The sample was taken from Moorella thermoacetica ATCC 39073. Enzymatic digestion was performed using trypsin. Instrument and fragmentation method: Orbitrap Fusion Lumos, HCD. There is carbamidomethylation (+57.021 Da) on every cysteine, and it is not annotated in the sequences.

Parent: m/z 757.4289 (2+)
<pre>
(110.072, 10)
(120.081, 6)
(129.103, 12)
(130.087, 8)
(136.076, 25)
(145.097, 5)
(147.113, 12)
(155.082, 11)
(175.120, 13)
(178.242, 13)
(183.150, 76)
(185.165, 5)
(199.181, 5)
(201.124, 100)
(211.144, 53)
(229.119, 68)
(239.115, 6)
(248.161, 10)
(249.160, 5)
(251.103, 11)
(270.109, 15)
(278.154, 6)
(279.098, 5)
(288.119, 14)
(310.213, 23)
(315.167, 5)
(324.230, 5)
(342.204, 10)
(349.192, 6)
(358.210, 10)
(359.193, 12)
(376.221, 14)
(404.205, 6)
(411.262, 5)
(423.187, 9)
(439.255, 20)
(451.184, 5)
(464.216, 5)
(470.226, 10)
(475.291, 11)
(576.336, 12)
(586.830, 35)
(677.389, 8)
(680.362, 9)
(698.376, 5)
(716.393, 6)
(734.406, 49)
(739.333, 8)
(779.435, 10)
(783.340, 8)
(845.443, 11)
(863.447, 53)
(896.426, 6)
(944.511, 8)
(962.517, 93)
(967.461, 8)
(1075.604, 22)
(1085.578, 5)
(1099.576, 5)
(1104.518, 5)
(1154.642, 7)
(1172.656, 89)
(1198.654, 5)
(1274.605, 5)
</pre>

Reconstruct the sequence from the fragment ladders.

For precursor m/z 757.4289 and charge 2+: neutral mass 1512.843 Da.

Reading from the C-terminal end, the y series starts at water plus a proton (19.018):
y1 147.113: +128.095 = K
y2 248.161: +101.048 = T
y3 376.221: +128.060 = Q
y4 475.291: +99.070 = V
y5 576.336: +101.045 = T
y6 677.389: +101.053 = T
y7 734.406: +57.017 = G
y8 863.447: +129.041 = E
y9 962.517: +99.070 = V
y10 1075.604: +113.087 = L/I
y11 1172.656: +97.052 = P
Last y -> MH+ (whole peptide): 341.19 = unidentified residues

The b ladder begins at 1.007 (a proton) and is read from the N-terminus:
b2 229.119: +228.112 = maybe D + L/I, or E + V, or M + P; order not shown
b3 342.204: +113.085 = L/I
b4 439.255: +97.051 = P

Together the steps give (228.112 Da)LPLVEGTTVQTK, with each open stretch written as its mass. L = Leu or Ile.

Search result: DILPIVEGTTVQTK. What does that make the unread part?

The gap of 228.112 is DI, calculated 228.111.
Total: 1512.840 Da calculated, 1512.843 Da from the precursor.

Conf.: 0.99
Labelled peaks:
* 129.103 = y1-18
* 130.087 = y1-17
* 147.113 = y1
* 183.150 = LP-28 internal
* 201.124 = a2
* 211.144 = LP internal
* 229.119 = b2
* 248.161 = y2
* 270.109 = EGT-18 internal
* 288.119 = EGT internal
* 310.213 = PIV internal
* 324.230 = ILP internal
* 342.204 = b3
* 358.210 = y3-18
* 359.193 = y3-17
* 376.221 = y3
* 411.262 = a4
* 439.255 = b4
* 475.291 = y4
* 576.336 = y5
* 586.830 = y11^2
* 677.389 = y6
* 716.393 = y7-18
* 734.406 = y7
* 845.443 = y8-18
* 863.447 = y8
* 944.511 = y9-18
* 962.517 = y9
* 1075.604 = y10
* 1154.642 = y11-18
* 1172.656 = y11